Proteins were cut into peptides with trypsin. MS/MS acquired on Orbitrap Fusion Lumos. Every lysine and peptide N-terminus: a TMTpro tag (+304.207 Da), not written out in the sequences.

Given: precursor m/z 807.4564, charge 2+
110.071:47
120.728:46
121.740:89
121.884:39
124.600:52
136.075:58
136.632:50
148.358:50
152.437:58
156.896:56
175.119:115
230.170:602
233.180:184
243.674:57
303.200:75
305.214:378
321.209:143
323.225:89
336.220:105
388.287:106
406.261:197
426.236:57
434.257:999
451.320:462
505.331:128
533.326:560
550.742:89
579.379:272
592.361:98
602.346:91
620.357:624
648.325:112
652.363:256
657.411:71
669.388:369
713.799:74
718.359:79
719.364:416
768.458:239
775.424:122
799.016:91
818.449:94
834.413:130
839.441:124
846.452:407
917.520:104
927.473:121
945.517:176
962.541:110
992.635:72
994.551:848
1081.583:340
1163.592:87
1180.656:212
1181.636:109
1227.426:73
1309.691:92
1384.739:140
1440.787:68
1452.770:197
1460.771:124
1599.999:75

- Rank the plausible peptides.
  EVSPEVW(diox)K 90%

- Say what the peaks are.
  {"b1": 434.257, "y5": 994.551, "b3": 620.357, "b2": 533.326, "y1": 451.320, "b5": 846.452, "tag ion": 305.214, "y2": 669.388, "y6": 1081.583, "y2-NH3": 652.363, "y3": 768.458, "y7": 1180.656, "a1": 406.261, "b6": 945.517, "a2": 505.331, "a6": 917.520, "a3": 592.361, "b3-H2O": 602.346, "b7": 1163.592}